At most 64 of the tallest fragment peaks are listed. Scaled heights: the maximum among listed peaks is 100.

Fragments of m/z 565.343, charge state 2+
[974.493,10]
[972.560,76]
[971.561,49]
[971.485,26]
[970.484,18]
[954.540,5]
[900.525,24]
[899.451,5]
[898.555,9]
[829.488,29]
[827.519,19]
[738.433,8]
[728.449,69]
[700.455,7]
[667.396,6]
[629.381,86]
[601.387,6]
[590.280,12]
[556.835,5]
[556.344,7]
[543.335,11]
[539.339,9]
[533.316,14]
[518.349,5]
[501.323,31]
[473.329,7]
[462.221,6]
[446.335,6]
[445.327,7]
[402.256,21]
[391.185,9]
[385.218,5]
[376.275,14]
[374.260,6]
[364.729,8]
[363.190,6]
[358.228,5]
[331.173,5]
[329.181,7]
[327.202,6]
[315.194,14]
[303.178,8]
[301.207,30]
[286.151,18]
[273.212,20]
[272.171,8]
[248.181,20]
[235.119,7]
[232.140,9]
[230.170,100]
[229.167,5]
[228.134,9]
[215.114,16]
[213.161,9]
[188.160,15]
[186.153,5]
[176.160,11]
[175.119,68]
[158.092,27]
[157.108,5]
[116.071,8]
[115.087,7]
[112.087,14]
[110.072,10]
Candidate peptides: {"(tmt)-ATVQVVAGR": 0.99}
Monoisotopic mass: 1128.6818 Da | Bond coverage: 8 of 8 | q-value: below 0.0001 | Taxon: Equus caballus | Precursor neutral mass: 1128.671 Da
Fragment ions: 112.087: imm R-NH3, 157.108: y1-H2O, 158.092: y1-NH3, 175.119: y1, 215.114: y2-NH3, 228.134: int VQ, 230.170: intact tag, 232.140: y2, 273.212: a1, 286.151: y3-NH3, 301.207: b1, 303.178: y3, 327.202: int VQV, 329.181: int TVQ, 374.260: a2, 385.218: y4-NH3, 402.256: b2, 473.329: a3, 501.323: b3, 556.344: p-H2O 2+, 556.835: p-NH3 2+, 601.387: a4, 629.381: b4, 700.455: a5, 728.449: b5, 827.519: b6, 829.488: y8, 898.555: b7

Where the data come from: Sample organism: Equus caballus. Sample details: strain: Warmblood; material: gluteus medius muscle; mixed groups: myofibrillar myopathy and control horses in one TMT10 set; extract: RIPA buffer protein extract, tryptic peptides. Peptides were produced with trypsin as the protease. MS/MS acquired on Q Exactive HF.